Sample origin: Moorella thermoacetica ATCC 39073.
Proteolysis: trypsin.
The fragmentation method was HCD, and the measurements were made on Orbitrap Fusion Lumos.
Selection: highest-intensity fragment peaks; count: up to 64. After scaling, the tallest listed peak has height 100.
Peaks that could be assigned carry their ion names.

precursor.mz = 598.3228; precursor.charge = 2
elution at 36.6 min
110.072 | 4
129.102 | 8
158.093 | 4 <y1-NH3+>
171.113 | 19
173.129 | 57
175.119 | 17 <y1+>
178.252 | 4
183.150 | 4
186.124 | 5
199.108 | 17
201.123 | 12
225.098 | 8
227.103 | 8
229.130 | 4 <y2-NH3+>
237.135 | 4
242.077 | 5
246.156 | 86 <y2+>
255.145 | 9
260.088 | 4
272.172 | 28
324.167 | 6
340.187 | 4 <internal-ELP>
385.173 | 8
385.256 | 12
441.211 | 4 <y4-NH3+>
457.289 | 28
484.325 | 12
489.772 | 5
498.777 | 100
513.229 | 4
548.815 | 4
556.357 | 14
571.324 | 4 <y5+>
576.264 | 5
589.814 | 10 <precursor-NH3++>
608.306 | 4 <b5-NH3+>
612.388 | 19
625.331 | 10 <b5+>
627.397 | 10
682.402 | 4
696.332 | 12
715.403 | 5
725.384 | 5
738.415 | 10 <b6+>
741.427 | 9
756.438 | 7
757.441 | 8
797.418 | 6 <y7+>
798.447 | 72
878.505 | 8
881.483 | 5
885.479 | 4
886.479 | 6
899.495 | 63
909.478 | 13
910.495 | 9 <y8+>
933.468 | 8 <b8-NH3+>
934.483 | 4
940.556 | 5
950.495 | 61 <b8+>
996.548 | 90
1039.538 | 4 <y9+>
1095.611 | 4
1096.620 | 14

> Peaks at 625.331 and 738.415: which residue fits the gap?
Gap: 113.084 | Match: leucine or isoleucine (L/I) | Residue mass: 113.084

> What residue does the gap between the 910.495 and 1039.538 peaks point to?
The gap is 129.043, which matches glutamate (E), residue mass 129.043.

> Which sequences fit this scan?
1. RELPELPDAR | 90%
Likely interfering peptide: GSDISHVPLEEAVGKPR (3+), giving b3+ at 260.088, y2+ at 272.172, y4+ at 457.289, y5+ at 556.357, y6+ at 627.397, b7+ at 696.332, y7+ at 756.438, y8+ at 885.479, y10+ at 1095.611